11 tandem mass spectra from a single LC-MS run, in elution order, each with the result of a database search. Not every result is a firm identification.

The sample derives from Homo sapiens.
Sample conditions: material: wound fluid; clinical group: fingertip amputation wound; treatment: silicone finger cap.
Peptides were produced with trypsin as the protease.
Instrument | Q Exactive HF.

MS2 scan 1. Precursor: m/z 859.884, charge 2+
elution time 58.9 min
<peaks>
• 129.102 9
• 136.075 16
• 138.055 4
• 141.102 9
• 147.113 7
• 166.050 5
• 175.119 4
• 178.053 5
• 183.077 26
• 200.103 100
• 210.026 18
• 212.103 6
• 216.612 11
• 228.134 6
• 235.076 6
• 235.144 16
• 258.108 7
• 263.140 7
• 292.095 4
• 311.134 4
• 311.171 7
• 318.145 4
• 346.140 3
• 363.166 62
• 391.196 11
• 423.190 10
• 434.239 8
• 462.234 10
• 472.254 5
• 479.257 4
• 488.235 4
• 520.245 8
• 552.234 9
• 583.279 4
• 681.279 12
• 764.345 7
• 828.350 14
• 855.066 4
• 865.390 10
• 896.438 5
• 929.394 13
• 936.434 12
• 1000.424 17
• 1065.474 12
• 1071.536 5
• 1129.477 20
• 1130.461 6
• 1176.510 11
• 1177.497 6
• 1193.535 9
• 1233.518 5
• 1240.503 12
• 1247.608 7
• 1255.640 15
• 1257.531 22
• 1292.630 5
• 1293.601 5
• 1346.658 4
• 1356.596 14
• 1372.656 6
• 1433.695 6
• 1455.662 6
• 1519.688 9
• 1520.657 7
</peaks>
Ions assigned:
ion	m/z
y1	147.113
y3	423.190
y4	552.234
y5	681.279
y6	828.350
y7	929.394
y8	1000.424
y9	1129.477
y10	1257.531
y11	1356.596
y12	1519.688
b2	200.103
b3	363.166
b4	462.234
y1-18	129.102
y4-64	488.235
y6-64	764.345
y7-64	865.390
y8-64	936.434
y9-64	1065.474
y10-64	1193.535
y10-17	1240.503
y12-64	1455.662
b2-17	183.077
b3-17	346.140
a4	434.239
internal-VQ	228.134
internal-YV-28	235.144
internal-QE	258.108
internal-YV	263.140
internal-QYV	391.196
imm. Y	136.075
Best hit: AQYVQEATFEEM(ox)EK
How sure: 0.99
Lower-ranked matches: none close
PTMs: oxidation on M12; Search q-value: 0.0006; Termini: one end was not made by the enzyme

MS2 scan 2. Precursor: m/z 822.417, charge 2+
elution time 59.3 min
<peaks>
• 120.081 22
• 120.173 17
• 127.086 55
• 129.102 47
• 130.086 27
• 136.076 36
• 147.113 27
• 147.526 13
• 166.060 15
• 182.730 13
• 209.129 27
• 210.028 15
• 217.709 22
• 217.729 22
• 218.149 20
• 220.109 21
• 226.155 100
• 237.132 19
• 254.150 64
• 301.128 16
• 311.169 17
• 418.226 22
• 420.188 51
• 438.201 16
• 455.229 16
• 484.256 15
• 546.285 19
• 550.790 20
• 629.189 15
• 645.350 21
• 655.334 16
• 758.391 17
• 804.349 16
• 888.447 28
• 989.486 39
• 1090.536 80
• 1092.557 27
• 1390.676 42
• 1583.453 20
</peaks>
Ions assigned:
ion	m/z
y1	147.113
y2	218.149
y4	418.226
y5	546.285
y6	645.350
y8	888.447
y9	989.486
y10	1090.536
y14	1390.676
b2	254.150
b3	311.169
b5	455.229
b7	655.334
y1-18	129.102
y1-17	130.086
b5-17	438.201
a1	127.086
a2	226.155
Best hit: (+26)-QVGSGVTTDQVQAEAK
How sure: 0.90
Lower-ranked matches: none close
PTMs: an acetaldehyde adduct on the N-terminus; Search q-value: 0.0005

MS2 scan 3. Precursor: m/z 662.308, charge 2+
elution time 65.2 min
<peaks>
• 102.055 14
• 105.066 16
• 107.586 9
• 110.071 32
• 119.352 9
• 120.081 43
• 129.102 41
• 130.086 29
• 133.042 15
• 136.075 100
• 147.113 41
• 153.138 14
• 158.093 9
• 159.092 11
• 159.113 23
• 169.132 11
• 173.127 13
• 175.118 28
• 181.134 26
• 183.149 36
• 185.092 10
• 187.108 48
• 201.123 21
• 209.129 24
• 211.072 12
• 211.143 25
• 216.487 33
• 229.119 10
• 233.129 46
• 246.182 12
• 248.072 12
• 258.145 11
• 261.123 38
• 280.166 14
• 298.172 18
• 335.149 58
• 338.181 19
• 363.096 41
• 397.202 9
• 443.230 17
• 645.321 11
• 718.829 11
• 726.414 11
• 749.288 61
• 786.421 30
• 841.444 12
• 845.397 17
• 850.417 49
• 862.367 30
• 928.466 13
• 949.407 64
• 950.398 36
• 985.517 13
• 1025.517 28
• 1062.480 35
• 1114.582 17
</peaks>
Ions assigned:
ion	m/z
y1	175.118
y2	335.149
y6	749.288
y7	862.367
y8	949.407
y9	1062.480
b2	261.123
y1-17	158.093
b4-18	443.230
a2	233.129
imm. C(cam)	133.042
imm. Y	136.075
Best hit: YPLSLSPDDC(cam)R as its M+1 isotope
How sure: 0.99
Lower-ranked matches: none close
PTMs: carbamidomethylation on C10; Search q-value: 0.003

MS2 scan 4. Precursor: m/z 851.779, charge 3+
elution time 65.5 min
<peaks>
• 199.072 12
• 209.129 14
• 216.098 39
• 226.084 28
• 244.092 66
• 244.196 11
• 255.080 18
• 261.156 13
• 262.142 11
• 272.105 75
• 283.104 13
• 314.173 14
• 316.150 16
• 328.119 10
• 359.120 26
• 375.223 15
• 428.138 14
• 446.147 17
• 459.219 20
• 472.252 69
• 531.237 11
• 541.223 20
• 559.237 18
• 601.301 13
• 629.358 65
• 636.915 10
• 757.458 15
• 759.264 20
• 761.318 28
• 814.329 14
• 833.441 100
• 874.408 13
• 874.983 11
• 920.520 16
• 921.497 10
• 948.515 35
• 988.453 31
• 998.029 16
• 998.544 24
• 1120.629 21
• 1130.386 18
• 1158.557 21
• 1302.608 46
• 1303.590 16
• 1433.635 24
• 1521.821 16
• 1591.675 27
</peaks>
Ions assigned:
ion	m/z
y6	629.358
y7	757.458
y8	920.520
y10	1120.629
y13	1521.821
y15^2	874.983
y16^2	948.515
b2	244.092
b3	359.120
b4	446.147
b5	559.237
b2-18	226.084
b4-18	428.138
b5-18	541.223
a2	216.098
a5	531.237
internal-DSL	316.150
Best hit: NEDSLVFVQTDK(cam)SIYKPGQTVK
How sure: 0.70
Lower-ranked matches: NEDSLVFVQTD(cam)KSIYKPGQTVK (0.05); anything else (0.25)
Too few site-determining ions to place the modification firmly.

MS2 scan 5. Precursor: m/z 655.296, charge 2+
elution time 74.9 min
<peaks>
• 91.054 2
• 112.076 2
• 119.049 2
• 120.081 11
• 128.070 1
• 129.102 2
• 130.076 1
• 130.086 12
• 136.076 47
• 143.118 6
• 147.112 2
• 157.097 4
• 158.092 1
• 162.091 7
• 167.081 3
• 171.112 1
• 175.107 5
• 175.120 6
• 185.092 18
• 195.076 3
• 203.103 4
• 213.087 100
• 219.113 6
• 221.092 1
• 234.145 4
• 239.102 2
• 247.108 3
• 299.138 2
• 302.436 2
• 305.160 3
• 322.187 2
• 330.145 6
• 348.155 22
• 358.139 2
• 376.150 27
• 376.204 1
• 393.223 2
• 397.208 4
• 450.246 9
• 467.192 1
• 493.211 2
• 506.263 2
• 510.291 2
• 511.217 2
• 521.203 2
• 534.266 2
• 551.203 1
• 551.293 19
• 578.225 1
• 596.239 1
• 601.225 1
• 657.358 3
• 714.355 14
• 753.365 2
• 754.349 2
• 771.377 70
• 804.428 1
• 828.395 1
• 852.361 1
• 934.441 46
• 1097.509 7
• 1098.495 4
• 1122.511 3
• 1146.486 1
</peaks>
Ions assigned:
ion	m/z
y1	175.120
y2	322.187
y3	393.223
y4	450.246
y5	551.293
y6	714.355
y7	771.377
y8	934.441
y9	1097.509
b2	213.087
b3	376.150
b5	596.239
y1-17	158.092
y2-17	305.160
y5-17	534.266
y7-18	753.365
y7-17	754.349
b2-18	195.076
b3-18	358.139
b4-18	521.203
b5-18	578.225
a1	128.070
a2	185.092
a3	348.155
internal-AF	219.113
internal-GY	221.092
imm. F	120.081
imm. Y	136.076
Best hit: (+26)-EGYYGYTGAFR
How sure: 0.85
Lower-ranked matches: anything else (0.15)
PTMs: an acetaldehyde adduct on the N-terminus; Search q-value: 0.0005

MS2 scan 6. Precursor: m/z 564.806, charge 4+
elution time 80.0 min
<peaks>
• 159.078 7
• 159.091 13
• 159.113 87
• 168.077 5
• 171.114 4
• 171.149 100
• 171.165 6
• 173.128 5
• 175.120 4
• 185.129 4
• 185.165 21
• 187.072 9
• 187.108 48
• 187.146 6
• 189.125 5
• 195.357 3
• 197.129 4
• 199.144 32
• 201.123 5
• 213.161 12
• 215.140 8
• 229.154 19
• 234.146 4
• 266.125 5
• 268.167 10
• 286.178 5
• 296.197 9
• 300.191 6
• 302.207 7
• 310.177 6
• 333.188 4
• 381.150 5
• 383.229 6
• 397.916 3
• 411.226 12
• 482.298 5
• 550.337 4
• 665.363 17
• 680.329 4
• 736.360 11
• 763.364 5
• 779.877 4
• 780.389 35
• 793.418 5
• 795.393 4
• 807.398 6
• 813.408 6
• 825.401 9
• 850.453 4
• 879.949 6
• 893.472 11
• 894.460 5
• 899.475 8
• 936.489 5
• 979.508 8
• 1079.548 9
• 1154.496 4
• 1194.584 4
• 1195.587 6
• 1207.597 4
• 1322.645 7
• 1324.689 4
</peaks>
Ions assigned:
ion	m/z
y2	310.177
y6	780.389
y7	893.472
y8	1079.548
y9	1194.584
y10	1322.645
y12^2	779.877
y14^2	879.949
y15^2	936.489
b2	199.144
b3	286.178
y6-17	763.364
b3-18	268.167
a2	171.149
internal-SVL	300.191
internal-HQD	381.150
imm. W	159.091
y9+i	1195.587
Best hit: VVSVLTVVHQDWLNGK(ac)EYK
How sure: 0.75
Lower-ranked matches: anything else (0.25)

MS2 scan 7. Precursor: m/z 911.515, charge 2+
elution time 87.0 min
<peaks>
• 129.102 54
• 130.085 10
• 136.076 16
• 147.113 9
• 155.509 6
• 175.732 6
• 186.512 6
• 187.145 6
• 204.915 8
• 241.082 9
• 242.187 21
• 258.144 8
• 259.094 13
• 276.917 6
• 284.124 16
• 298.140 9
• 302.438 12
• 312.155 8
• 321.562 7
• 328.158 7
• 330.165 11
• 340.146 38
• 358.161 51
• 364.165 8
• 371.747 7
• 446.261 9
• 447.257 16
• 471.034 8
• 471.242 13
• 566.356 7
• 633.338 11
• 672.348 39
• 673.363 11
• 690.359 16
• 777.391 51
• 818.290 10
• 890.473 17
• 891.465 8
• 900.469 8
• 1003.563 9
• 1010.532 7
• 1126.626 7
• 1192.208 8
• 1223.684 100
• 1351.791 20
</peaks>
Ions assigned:
ion	m/z
y1	147.113
y4	446.261
y6	672.348
y8	900.469
y10	1126.626
y11	1223.684
y12	1351.791
b2	259.094
b3	358.161
b4	471.242
y1-18	129.102
y1-17	130.085
y2-18	258.144
b2-18	241.082
b3-18	340.146
a3	330.165
internal-IK	242.187
internal-PEG	284.124
Best hit: (ac)-DTVIKPLLVEPEGLEK
How sure: 0.75
Lower-ranked matches: anything else (0.25)

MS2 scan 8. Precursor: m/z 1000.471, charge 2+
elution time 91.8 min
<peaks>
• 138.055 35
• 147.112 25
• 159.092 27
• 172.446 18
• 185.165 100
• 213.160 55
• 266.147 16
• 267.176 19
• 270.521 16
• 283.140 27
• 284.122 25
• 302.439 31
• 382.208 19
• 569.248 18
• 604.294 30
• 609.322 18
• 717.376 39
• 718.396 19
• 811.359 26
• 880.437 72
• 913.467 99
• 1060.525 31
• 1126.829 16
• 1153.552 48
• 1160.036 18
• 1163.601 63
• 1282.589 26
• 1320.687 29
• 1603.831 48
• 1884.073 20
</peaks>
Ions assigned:
ion	m/z
y1	147.112
y6	717.376
y7	880.437
y9	1153.552
y10	1282.589
b2	213.160
b5	604.294
a2	185.165
imm. W	159.092
Best hit: LVFDENESWYLDDNIK
How sure: 0.90
Lower-ranked matches: none close
PTMs: none; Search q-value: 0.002; Termini: one end was not made by the enzyme

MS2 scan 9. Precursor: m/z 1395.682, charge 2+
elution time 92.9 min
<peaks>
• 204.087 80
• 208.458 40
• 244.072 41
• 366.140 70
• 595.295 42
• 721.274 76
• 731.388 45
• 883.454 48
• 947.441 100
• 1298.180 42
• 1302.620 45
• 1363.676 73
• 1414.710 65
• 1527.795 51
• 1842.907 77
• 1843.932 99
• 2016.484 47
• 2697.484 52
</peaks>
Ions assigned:
ion	m/z
y6	731.388
y12	1414.710
y13	1527.795
y15	1842.907
b7	721.274
b9	947.441
b9-64	883.454
Best hit: SM(ox)GGKEDLIWELLNQAQEHFGKDK as its M+1 isotope
How sure: 0.60
Lower-ranked matches: anything else (0.40)

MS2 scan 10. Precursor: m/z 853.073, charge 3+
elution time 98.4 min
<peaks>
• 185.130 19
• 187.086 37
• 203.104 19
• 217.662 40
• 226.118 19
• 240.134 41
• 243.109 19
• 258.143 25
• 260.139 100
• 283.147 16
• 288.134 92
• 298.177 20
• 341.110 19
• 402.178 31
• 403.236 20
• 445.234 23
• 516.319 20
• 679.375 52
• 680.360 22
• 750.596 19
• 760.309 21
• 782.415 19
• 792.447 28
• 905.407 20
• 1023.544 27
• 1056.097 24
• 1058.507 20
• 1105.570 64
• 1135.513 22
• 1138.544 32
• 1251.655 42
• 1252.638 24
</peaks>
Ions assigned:
ion	m/z
y3	403.236
y4	516.319
y5	679.375
y6	792.447
y8	1023.544
y9	1138.544
y10	1251.655
b2	288.134
b3	402.178
a2	260.139
Best hit: TWNYGQFDHGVLDAC(cam)LYILDR as its M+1 isotope
How sure: 0.90
Lower-ranked matches: none close
PTMs: carbamidomethylation on C15; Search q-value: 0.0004

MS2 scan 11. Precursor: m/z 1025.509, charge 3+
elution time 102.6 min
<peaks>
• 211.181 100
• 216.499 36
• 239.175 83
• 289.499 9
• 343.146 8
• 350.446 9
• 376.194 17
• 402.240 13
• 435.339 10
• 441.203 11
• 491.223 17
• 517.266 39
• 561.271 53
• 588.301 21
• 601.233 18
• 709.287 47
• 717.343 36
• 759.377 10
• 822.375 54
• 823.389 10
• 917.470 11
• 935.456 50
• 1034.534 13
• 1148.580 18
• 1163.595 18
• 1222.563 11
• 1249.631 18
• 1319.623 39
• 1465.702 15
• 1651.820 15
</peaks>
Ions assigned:
ion	m/z
y3	376.194
y4	491.223
y6	709.287
y7	822.375
y8	935.456
y9	1034.534
y10	1148.580
y11	1249.631
y13	1465.702
y15	1651.820
b2	239.175
b3	402.240
b4	517.266
b5	588.301
b6	717.343
b8	917.470
a2	211.181
Best hit: (+26)-VLYDAEISQIHQSVTDTNVILSMDNSR
How sure: 0.90
Lower-ranked matches: none close
PTMs: an acetaldehyde adduct on the N-terminus; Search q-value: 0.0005